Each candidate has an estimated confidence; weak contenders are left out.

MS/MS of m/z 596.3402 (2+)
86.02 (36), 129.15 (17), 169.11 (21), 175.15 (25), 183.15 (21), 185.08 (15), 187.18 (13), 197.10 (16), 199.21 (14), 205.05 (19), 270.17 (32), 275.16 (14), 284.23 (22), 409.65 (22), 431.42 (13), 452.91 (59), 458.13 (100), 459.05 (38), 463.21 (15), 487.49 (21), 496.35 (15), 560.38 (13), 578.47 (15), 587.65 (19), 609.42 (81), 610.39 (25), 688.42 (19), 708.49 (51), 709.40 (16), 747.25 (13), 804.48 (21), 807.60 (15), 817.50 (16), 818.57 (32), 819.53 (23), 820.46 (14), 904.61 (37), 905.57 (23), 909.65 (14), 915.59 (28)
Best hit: LSSPVVPDHLK 99%
Modified residues: none
Formula: C54H90N14O16
Calculated monoisotopic mass: 1190.6659 Da
Source protein: Cleft lip and palate transmembrane protein 1 (Clptm1) protein (TGME49_299110, A0A125YNT7)
Protein positions: 169-179
Precursor neutral mass: 1190.666 Da
Order taken from the database: L1-S2, P7-K11
Peak labels: 129.15 (y1-18) | 183.15 (b2-18) | 270.17 (b3-18) | 452.91 (y8^2+) | 496.35 (y9^2+) | 587.65 (p-18^2+) | 609.42 (y5) | 610.39 (y5 isotope) | 708.49 (y6) | 709.40 (y6 isotope) | 807.60 (y7) | 904.61 (y8) | 905.57 (y8 isotope)

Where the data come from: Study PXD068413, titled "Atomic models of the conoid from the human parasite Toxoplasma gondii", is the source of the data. This sample is of Toxoplasma gondii origin. The enzyme used for digestion was trypsin. These spectra were measured on Orbitrap Eclipse. MS2 resolution: low (0.5 m/z tolerance).